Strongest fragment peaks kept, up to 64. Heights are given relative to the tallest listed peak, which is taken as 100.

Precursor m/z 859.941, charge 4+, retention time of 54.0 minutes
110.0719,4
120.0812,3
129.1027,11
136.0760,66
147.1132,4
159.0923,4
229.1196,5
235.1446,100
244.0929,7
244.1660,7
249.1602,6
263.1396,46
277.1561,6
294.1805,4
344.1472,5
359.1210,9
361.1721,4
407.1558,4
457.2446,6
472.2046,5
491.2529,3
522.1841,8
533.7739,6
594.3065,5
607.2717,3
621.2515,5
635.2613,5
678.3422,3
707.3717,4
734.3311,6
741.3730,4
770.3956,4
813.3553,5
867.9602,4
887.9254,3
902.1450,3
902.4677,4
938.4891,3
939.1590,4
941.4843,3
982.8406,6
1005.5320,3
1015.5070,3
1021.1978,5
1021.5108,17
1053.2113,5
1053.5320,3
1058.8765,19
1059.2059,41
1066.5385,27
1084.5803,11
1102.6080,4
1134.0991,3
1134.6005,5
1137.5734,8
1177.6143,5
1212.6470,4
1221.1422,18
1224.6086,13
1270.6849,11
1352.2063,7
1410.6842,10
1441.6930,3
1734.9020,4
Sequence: YVLDDQYVSSVGTKFPVKWSAPEVFHYFK
Match confidence: very high, 99%
Runners-up: none
Modified residues: none
Molecular formula: C166H234N36O44
Share of listed intensity explained: 83%
Bond coverage: 20 of 28
Protein: Cytoplasmic tyrosine-protein kinase BMX (BMX, P51813)
Location: 560-588
Organism: Homo sapiens
Observed mass: 3435.735 Da
Residues whose order the peaks leave open: Y1-V2, L3-D4, D5-Q6, G12-T13, P16-K18, P22-V24
Explained peaks:
* 235.1446 = a2
* 136.0760 = imm Y
* 263.1396 = b2
* 1059.2059 = y27 3+ 13C
* 1066.5385 = y8
* 1058.8765 = y27 3+
* 1221.1422 = y21 2+
* 1224.6086 = y10
* 1270.6849 = y22 2+
* 129.1027 = y1-H2O
* 1084.5803 = y18 2+
* 1410.6842 = y11
* 359.1210 = internal DDQ
* 522.1841 = internal DDQY
* 1137.5734 = y9
* 1352.2063 = y23 2+
* 244.0929 = internal DQ
* 277.1561 = y2-NH3
* 457.2446 = y3
* 982.8406 = y25 3+
* 533.7739 = y8 2+
* 734.3311 = b6
* 1177.6143 = y20 2+
* 344.1472 = internal LDD
* 1134.6005 = y19 2+ 13C
* 472.2046 = internal LDDQ
* 594.3065 = y4
* 229.1196 = internal LD
* 147.1132 = y1
* 294.1805 = y2
* 867.9602 = y14 2+
* 159.0923 = imm W
* 741.3730 = y5
* 407.1558 = internal DQY
* 1734.9020 = y14
* 110.0719 = imm H
* 1134.0991 = y19 2+
* 941.4843 = y15 2+
* 491.2529 = b4
* 1005.5320 = y16 2+
* 120.0812 = imm F

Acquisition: Species sampled: Homo sapiens. Protease used: trypsin. The experiment used HCD for fragmentation.